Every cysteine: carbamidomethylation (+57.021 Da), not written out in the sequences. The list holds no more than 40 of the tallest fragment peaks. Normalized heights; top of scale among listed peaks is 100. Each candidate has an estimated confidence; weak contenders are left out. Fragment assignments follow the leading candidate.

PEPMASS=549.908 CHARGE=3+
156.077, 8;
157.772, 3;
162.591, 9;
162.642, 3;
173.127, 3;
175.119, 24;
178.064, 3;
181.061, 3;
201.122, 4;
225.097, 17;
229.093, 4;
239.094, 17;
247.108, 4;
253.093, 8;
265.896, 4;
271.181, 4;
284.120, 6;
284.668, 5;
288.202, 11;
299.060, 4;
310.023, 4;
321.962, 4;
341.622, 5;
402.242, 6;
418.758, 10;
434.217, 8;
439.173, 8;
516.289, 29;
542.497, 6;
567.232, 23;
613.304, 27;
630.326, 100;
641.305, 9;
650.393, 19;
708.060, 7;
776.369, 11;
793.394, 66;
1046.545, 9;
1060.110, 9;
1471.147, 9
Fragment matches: 175.119 = y1 +R; 288.202 = y2 +I; 402.242 = y3 +N; 516.289 = y4 +N; 630.326 = y5 +N; 793.394 = y6 +Y; 253.093 = b2 +N[Deamidated]H; 439.173 = b3 +W; 567.232 = b4 +Q; 284.120 = b4^2; 271.181 = y2-NH3; 613.304 = y5-NH3; 776.369 = y6-NH3; 225.097 = a2; 229.093 = internal NN
Top hit: N[Deamidated]HWQCQYNNNIR
Estimated probability: 98%
Molecular formula: C69H98N24O22S
Intensity explained: 67%
Source protein: E1 ubiquitin-activating enzyme (LOC113094692, A0A6P6P543)
Protein positions: 712-723
Measured neutral mass: 1646.702 Da
Order not shown by the fragments: N1-H2, C5-Q6

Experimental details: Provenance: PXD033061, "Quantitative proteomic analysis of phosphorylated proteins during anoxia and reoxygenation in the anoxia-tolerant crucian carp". The analysed material came from Carassius carassius. The proteins underwent trypsin digestion. The instrument used was Q Exactive.